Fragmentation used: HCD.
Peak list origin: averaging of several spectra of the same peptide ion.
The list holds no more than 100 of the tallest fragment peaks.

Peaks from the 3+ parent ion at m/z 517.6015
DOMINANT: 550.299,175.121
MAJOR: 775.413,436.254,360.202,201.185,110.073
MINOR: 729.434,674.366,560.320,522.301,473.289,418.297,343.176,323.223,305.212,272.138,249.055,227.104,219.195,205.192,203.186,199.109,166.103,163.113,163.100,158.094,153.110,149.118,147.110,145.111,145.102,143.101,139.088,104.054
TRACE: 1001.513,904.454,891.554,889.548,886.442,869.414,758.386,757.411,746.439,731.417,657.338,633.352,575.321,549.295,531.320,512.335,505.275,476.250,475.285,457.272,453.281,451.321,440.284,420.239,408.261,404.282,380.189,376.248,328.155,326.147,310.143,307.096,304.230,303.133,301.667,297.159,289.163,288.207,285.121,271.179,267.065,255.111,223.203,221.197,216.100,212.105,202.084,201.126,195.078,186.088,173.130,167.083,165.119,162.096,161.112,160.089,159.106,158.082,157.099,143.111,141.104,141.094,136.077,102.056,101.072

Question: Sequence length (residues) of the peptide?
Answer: Length: 11 residues.

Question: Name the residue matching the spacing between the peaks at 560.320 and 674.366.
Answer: The step is 114.046; asparagine (N) has residue mass 114.043 and matches it.

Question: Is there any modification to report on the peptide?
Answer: Yes. Reportable: an iTRAQ 8-plex tag on the N-terminus.

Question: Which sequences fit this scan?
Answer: (itraq8)-MNPETNSIANR
Certainty: firm, 99%

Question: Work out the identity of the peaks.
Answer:
y1+ +R	175.121
y2+ +N	289.163
y3+ +A	360.202
y4+ +I	473.289
y5+ +S	560.320
y6+ +N	674.366
y7+ +T	775.413
y8+ +E	904.454
y9+ +P	1001.513
b1+ +(itraq8)-M	436.254
b2+ +N	550.299
y1-NH3+	158.094
y2-NH3+	272.138
y3-NH3+	343.176
y6-NH3+	657.338
y7-H2O+	757.411
y8-H2O+	886.442
b4-H2O+	758.386
a1+	408.261
a2+	522.301
int TNS-H2O	285.121
int TNS	303.133
int PET-H2O	310.143
int PET	328.155
imm E	102.056
imm M	104.054
intact tag	305.212

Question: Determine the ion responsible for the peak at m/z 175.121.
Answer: Peak at m/z 175.121, assigned y1+: the last residue (R), charge 1+.

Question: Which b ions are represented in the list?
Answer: b1 and b2.

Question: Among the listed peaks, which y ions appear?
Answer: y1, y2, y3, y4, y5, y6, y7, y8 and y9.

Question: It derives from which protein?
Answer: NADH-quinone oxidoreductase subunit A (nuoA, P0AFC3), residues 135 to 145.